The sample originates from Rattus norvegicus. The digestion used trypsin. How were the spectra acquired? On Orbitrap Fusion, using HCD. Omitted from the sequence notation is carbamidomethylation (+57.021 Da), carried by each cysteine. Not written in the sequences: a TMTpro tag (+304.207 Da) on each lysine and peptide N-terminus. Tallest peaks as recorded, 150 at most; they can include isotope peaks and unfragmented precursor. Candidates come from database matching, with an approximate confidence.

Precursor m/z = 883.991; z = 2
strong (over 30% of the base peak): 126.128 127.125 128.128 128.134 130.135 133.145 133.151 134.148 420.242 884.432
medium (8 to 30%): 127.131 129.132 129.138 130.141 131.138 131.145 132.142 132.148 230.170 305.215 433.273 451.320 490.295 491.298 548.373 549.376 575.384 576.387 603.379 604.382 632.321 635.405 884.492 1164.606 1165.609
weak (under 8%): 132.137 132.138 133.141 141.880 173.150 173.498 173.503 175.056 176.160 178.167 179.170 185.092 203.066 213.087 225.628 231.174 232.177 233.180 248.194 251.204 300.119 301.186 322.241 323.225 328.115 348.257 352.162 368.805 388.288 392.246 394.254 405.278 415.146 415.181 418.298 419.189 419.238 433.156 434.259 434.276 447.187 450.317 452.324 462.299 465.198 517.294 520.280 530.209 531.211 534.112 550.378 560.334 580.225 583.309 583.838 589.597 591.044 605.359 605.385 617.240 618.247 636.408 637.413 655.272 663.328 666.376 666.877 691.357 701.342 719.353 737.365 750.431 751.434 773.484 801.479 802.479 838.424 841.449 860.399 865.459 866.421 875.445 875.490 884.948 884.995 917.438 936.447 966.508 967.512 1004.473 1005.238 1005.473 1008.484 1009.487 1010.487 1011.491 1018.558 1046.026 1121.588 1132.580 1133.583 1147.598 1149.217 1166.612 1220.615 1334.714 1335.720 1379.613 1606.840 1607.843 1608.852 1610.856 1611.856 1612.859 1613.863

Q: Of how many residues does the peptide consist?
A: Length: 11 residues.

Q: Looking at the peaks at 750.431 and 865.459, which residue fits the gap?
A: A gap of 115.028 fits aspartate (D), residue mass 115.027.

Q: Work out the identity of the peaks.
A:
reporter: 126.128
reporter: 127.125
reporter: 127.131
reporter: 128.128
reporter: 128.134
reporter: 129.132
reporter: 129.138
reporter: 130.135
reporter: 130.141
reporter: 131.138
reporter: 131.145
reporter: 132.137
reporter: 132.138
reporter: 132.142
reporter: 132.148
reporter: 133.141
reporter: 133.145
reporter: 133.151
reporter: 134.148
internal-DSP: 300.119
intact tag: 305.215
a1+: 405.278
internal-DDSP: 415.146
internal-PTTD: 415.181
internal-TTDD: 433.156
b1+: 433.273
b1+ isotope: 434.276
y1+: 451.320
y1+ isotope: 452.324
a2+: 462.299
b2+: 490.295
b2+ isotope: 491.298
internal-PTTDD: 530.209
internal-PTTDD isotope: 531.211
y2+: 548.373
y2+ isotope: 549.376
y2+ 2nd isotope: 550.378
a3+: 575.384
a3+ isotope: 576.387
b3+: 603.379
b3+ isotope: 604.382
b3+ 2nd isotope: 605.385
internal-PTTDDS: 617.240
internal-PTTDDS isotope: 618.247
y3+: 635.405
y3+ isotope: 636.408
y3+ 2nd isotope: 637.413
y4+: 750.431
y4+ isotope: 751.434
a5+: 773.484
b5+: 801.479
y5+: 865.459
y6+: 966.508
y6+ isotope: 967.512
b8+: 1132.580
y8+: 1164.606
y10+: 1334.714
y10+ isotope: 1335.720

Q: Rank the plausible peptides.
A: QGIPTTDDSPK (99%)